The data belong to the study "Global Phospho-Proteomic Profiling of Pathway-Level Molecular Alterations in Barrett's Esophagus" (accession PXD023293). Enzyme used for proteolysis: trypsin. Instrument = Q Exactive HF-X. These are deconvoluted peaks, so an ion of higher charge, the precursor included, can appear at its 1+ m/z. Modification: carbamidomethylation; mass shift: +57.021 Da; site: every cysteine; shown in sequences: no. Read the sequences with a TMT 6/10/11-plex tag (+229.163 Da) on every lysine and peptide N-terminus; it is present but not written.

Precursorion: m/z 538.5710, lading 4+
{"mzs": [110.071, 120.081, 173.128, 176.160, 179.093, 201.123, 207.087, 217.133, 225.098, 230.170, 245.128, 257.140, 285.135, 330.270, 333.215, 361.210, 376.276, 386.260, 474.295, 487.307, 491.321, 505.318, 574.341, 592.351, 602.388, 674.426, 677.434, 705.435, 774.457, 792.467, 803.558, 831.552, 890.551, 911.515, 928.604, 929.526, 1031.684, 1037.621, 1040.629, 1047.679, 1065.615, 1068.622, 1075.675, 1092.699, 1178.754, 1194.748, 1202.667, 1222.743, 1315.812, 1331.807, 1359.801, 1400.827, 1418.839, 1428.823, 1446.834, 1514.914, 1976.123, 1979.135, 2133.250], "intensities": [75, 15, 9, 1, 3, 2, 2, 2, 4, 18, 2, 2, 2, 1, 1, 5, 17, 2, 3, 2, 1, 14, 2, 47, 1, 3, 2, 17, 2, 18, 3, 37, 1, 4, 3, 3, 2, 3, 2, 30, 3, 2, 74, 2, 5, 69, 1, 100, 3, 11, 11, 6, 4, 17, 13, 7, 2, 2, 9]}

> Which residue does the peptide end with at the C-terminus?
It is lysine (K).

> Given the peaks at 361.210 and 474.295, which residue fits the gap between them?
The interval measures 113.085 and matches leucine or isoleucine (L/I), residue mass 113.084.

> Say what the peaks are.
376.28 y1, 505.32 y2, 592.35 y3, 705.44 y4, 792.47 y5, 929.53 y6, 361.21 b1, 474.30 b2, 831.55 b3, 928.60 b4, 1075.68 b5, 1222.74 b6, 1359.80 b7, 1446.83 b8, 487.31 y2-H2O, 574.34 y3-H2O, 774.46 y5-H2O, 911.52 y6-H2O, 1428.82 b8-H2O, 333.22 a1, 803.56 a3, 1047.68 a5, 1194.75 a6, 1331.81 a7, 1418.84 a8, 173.13 int SL-CO, 201.12 int SL, 207.09 int HS-H2O, 217.13 int PF-CO, 225.10 int HS, 245.13 int PF, 257.14 int FH-CO, 285.14 int FH, 602.39 int KPF, 110.07 H immonium, 120.08 F immonium, 230.17 tag ion

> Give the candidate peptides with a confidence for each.
MIKPFFHSLSEK 99%

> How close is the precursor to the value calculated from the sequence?
Calculated m/z: 538.5705; error: +0.9 ppm.